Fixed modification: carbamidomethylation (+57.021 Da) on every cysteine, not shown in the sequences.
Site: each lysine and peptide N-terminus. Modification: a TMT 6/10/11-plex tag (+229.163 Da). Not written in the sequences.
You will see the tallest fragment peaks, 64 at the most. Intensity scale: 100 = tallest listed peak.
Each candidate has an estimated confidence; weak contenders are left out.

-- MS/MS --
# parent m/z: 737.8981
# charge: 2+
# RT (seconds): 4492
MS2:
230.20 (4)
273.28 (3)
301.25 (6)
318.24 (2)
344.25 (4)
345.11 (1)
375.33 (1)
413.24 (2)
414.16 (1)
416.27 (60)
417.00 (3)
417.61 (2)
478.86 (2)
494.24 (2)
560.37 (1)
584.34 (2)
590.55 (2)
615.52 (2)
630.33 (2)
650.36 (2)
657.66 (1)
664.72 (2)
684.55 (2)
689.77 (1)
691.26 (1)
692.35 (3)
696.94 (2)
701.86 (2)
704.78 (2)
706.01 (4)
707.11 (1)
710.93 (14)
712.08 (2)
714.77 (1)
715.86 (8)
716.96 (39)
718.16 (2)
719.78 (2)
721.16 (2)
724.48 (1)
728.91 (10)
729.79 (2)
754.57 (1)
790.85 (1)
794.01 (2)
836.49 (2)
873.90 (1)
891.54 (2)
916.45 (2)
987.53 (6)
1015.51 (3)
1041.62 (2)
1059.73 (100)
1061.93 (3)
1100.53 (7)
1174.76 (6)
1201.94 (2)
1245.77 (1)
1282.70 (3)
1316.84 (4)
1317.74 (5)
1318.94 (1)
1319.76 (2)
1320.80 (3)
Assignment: ADPATCAAITVR
Probability correct: 99%
Other contenders: -
PTMs: only the fixed ones; Precursor mass error: +0.3 ppm; Matched intensity: 55%; Backbone bonds with an ion: 5 of 11; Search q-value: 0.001; Source protein: Neuroblastoma-amplified sequence (PAPYR_3688, A0ABQ8UM75); Species: Paratrimastix pyriformis; Order not shown by the fragments: P3-A4, T5-A8, T10-R12
Peak identities: y8 891.54, y10 1059.73, y11 1174.76, b1 301.25, b2 416.27, b8 987.53, b9 1100.53, b11-H2O 1282.70, a1 273.28, precursor-H2O^2+ 728.91

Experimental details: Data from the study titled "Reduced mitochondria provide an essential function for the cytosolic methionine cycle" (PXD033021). Sample: Paratrimastix pyriformis. The sample: material: cells; tmt channels: differential centrifugation subcellular fractions (LOPIT). Proteolytic enzyme: trypsin. Acquired on Orbitrap Fusion with CID. Expect fragment mass errors of up to 0.5 m/z.